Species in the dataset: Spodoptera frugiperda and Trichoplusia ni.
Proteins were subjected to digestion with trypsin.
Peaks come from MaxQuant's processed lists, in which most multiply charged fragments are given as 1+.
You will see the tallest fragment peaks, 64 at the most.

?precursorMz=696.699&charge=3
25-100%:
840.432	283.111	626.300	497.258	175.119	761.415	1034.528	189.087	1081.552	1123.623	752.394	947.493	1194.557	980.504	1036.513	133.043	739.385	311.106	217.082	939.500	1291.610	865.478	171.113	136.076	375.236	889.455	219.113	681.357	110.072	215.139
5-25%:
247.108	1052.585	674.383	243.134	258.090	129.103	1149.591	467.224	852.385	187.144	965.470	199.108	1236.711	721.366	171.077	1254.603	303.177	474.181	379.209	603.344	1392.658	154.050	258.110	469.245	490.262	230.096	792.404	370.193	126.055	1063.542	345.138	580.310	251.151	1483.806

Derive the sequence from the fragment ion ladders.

The neutral mass calculated from the precursor m/z 696.699 and charge 3+ is 2087.075 Da.

y ions read from the C-terminal end; the starting point is water plus a proton (19.018):
y1 175.119: +156.101 = R
y2 303.177: +128.058 = Q
y4 497.258: +194.081 = a gap (could be G + H, in either order)
y5 626.300: +129.042 = E
y6 739.385: +113.085 = L/I
y7 840.432: +101.047 = T
y8 939.500: +99.068 = V
y9 1052.585: +113.085 = L/I
y10 1123.623: +71.038 = A
y11 1236.711: +113.088 = L/I
Last y -> MH+ (whole peptide): 851.37 = a gap that this step does not resolve

b series from the N-terminal end, starting value H+ (1.007):
b2 217.082: +216.075 = a gap (could be D + T, or E + S, in either order)
b3 345.138: +128.056 = Q
b4 474.181: +129.043 = E
b 852.385: +378.204 = a gap that this step does not resolve
b 965.470: +113.085 = L/I
b 1036.513: +71.043 = A
b 1149.591: +113.078 = L/I

From these steps alone: (216.075 Da)QE(378.204 Da)LALVTLE(194.081 Da)QR. L = Leu or Ile.

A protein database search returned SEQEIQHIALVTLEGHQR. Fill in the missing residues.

216.075: SE, 216.075 by calculation
378.204: IQH, 378.202 by calculation
194.081: GH, 194.080 by calculation
Calculated mass 2087.076 Da; observed 2087.075 Da.

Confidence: high
Fragment ions: y1 (175.119), y2 (303.177), y4 (497.258), y5 (626.300), y6 (739.385), y6^2+ (370.193), y7 (840.432), y8 (939.500), y9 (1052.585), y10 (1123.623), y11 (1236.711), b2 (217.082), b3 (345.138), b4 (474.181), b7 (852.385), b8 (965.470), b9 (1036.513), b10 (1149.591), y13-H2O (1483.806), a2 (189.087), int IQH (379.209), imm(H) (110.072)